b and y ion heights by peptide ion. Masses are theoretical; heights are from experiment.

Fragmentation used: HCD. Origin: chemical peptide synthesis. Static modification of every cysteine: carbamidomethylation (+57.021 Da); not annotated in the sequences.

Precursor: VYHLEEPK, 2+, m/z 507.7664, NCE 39
#1 147.113|19 [y1+]
#2 244.166|100 [y2+]
#3 373.208|5 [y3+]
#4 376.701|25 [y6++]
#5 400.198|35 [b3+]
#6 458.232|4 [y7++]
#7 502.251|15 [y4+]
#8 513.282|6 [b4+]
#9 615.335|27 [y5+]
#10 642.325|5 [b5+]
#11 752.394|18 [y6+]
#12 771.367|4 [b6+]

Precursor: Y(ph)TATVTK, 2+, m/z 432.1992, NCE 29
#1 147.113|42 [y1+]
#2 248.160|64 [y2+]
#3 345.085|14 [b2+]
#4 347.229|19 [y3+]
#5 448.277|37 [y4+]
#6 519.314|100 [y5+]
#7 620.361|30 [y6+]

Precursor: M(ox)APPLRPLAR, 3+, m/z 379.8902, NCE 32
#1 175.119|23 [y1+]
#2 219.080|5 [b2+]
#3 228.650|2 [y4++]
#4 246.156|2 [y2+]
#5 306.701|1 [y5++]
#6 363.243|3 [y6++]
#7 411.769|76 [y7++]
#8 456.293|22 [y4+]
#9 460.295|100 [y8++]
#10 495.814|14 [y9++]
#11 822.531|2 [y7+]

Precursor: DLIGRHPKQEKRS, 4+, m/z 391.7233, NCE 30
#1 229.118|6 [b2+]
#2 262.151|2 [y2+]
#3 291.503|7 [y7+++]
#4 388.225|6 [y6++]
#5 390.246|7 [y3+]
#6 408.230|34 [y10+++]
#7 436.751|37 [y7++]
#8 445.925|100 [y11+++]
#9 483.620|6 [y12+++]
#10 486.948|1 [b12+++]
#11 505.281|2 [y8++]
#12 519.289|7 [y4+]
#13 555.325|2 [b5+]
#14 611.842|12 [y10++]
#15 647.347|18 [y5+]
#16 668.384|1 [y11++]
#17 692.384|1 [b6+]
#18 775.442|3 [y6+]
#19 872.495|1 [y7+]

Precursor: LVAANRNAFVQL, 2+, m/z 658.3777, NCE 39
#1 132.102|41 [y1+]
#2 213.160|86 [b2+]
#3 260.160|29 [y2+]
#4 284.197|21 [b3+]
#5 355.234|4 [b4+]
#6 370.214|9 [b7++]
#7 405.733|5 [b8++]
#8 625.378|21 [b6+]
#9 739.421|25 [b7+]
#10 810.458|70 [b8+]
#11 847.478|7 [y7+]
#12 957.526|100 [b9+]
#13 961.521|14 [y8+]
#14 1032.558|18 [y9+]
#15 1056.595|39 [b10+]
#16 1103.596|71 [y10+]
#17 1184.653|5 [b11+]
#18 1202.664|7 [y11+]

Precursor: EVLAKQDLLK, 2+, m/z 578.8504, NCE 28
#1 147.113|43 [y1+]
#2 229.118|60 [b2+]
#3 260.197|19 [y2+]
#4 342.202|19 [b3+]
#5 372.734|6 [y6++]
#6 373.281|21 [y3+]
#7 408.253|14 [y7++]
#8 413.239|7 [b4+]
#9 449.256|2 [b8++]
#10 464.795|100 [y8++]
#11 488.308|7 [y4+]
#12 514.329|26 [y9++]
#13 616.366|28 [y5+]
#14 669.393|15 [b6+]
#15 744.461|44 [y6+]
#16 784.420|17 [b7+]
#17 815.499|66 [y7+]
#18 897.504|17 [b8+]
#19 928.583|68 [y8+]
#20 1010.588|13 [b9+]
#21 1027.651|2 [y9+]

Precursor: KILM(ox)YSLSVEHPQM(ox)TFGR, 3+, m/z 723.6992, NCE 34
#1 175.119|24 [y1+]
#2 232.140|8 [y2+]
#3 242.186|18 [b2+]
#4 355.270|10 [b3+]
#5 379.209|22 [y3+]
#6 426.705|49 [y7++]
#7 476.762|2 [b8++]
#8 480.257|18 [y4+]
#9 495.235|18 [y8++]
#10 609.290|6 [y10++]
#11 627.292|16 [y5+]
#12 652.806|16 [y11++]
#13 659.347|16 [b11++]
#14 665.369|6 [b5+]
#15 707.874|4 [b12++]
#16 709.348|10 [y12++]
#17 752.401|4 [b6+]
#18 752.864|20 [y13++]
#19 755.350|14 [y6+]
#20 834.396|25 [y14++]
#21 852.403|100 [y7+]
#22 865.485|10 [b7+]
#23 907.914|8 [y15++]
#24 952.517|12 [b8+]
#25 964.456|8 [y16++]
#26 989.462|29 [y8+]
#27 1051.586|10 [b9+]
#28 1118.505|20 [y9+]
#29 1180.628|25 [b10+]
#30 1217.573|6 [y10+]
#31 1304.605|12 [y11+]
#32 1317.687|6 [b11+]
#33 1504.721|4 [y13+]

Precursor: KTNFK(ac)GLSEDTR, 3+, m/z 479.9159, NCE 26
#1 175.119|3 [y1+]
#2 230.150|1 [b2+]
#3 276.167|41 [y2+]
#4 304.138|9 [y5++]
#5 331.187|7 [b5++]
#6 344.193|2 [b3+]
#7 359.698|12 [b6++]
#8 360.680|2 [y6++]
#9 391.194|21 [y3+]
#10 416.240|1 [b7++]
#11 459.756|7 [b8++]
#12 474.243|14 [y8++]
#13 491.261|7 [b4+]
#14 520.236|25 [y4+]
#15 607.268|100 [y5+]
#16 661.367|10 [b5+]
#17 718.388|55 [b6+]
#18 720.352|9 [y6+]
#19 777.374|37 [y7+]
#20 831.472|12 [b7+]
#21 918.504|1 [b8+]

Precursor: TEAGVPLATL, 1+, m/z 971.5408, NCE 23
#1 359.156|2 [b4+]
#2 458.225|9 [b5+]
#3 514.324|100 [y5+]
#4 555.277|1 [b6+]
#5 613.392|1 [y6+]
#6 668.361|7 [b7+]
#7 670.413|2 [y7+]
#8 739.398|15 [b8+]
#9 840.446|9 [b9+]

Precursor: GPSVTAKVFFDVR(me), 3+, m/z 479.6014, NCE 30
#1 155.081|35 [b2+]
#2 189.135|10 [y1+]
#3 242.114|13 [b3+]
#4 288.203|100 [y2+]
#5 341.182|11 [b4+]
#6 403.230|14 [y3+]
#7 462.769|13 [y7++]
#8 498.287|10 [y8++]
#9 548.811|19 [y9++]
#10 550.298|30 [y4+]
#11 598.345|13 [y10++]
#12 641.362|2 [b7+]
#13 641.861|38 [y11++]
#14 697.367|66 [y5+]
#15 740.430|2 [b8+]
#16 796.435|51 [y6+]
#17 924.530|15 [y7+]
#18 995.567|15 [y8+]
#19 1096.615|6 [y9+]